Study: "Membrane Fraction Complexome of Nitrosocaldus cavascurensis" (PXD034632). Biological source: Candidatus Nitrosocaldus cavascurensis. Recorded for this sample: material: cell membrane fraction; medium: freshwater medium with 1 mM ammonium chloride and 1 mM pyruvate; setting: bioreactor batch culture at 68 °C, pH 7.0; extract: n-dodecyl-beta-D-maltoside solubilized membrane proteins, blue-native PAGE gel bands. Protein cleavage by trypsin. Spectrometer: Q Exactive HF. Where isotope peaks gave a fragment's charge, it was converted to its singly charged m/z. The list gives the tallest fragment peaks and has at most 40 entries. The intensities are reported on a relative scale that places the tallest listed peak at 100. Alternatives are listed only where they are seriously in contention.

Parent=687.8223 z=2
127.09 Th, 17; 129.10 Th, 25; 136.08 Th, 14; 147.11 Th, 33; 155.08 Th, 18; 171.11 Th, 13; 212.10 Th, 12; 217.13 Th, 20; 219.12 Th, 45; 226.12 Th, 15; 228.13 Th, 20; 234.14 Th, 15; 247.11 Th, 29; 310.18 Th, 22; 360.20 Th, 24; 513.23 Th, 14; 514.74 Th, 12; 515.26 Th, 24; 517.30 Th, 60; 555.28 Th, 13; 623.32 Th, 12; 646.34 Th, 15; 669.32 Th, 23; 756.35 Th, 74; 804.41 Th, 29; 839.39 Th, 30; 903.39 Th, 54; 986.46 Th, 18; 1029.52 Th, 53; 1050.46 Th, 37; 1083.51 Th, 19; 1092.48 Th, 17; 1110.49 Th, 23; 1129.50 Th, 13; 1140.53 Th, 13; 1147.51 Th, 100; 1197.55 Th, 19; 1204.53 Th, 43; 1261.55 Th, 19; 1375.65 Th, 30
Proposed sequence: LGGPFM[Oxidation]SNSGTYK (confidence 0.99)
Mods: oxidation on M6; Calculated mass: 1373.6286 Da; Precursor mass error: +1.1 ppm; Backbone bonds with an ion: 10 of 12; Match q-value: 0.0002; Observed mass: 1373.630 Da; Residues whose order the peaks leave open: S9-T11
What each peak is:
- y10+, 1147.51
- y7+, 756.35
- y8+, 903.39
- y11+, 1204.53
- y9+, 1050.46
- y1+, 147.11
- y8-CH4SO+, 839.39
- y1-H2O+, 129.10
- y6+, 669.32
- y2+, 310.18
- b3+, 228.13
- y10-CH4SO+, 1083.51
- y12-CH4SO+, 1197.55
- y12+, 1261.55
- y9-CH4SO+, 986.46
- GP internal, 155.08
- GP-CO internal, 127.09
- Imm-Y, 136.08
- y5+, 555.28
- b2+, 171.11
- y11-CH4SO+, 1140.53
- y10-H2O+, 1129.50
- GGP internal, 212.10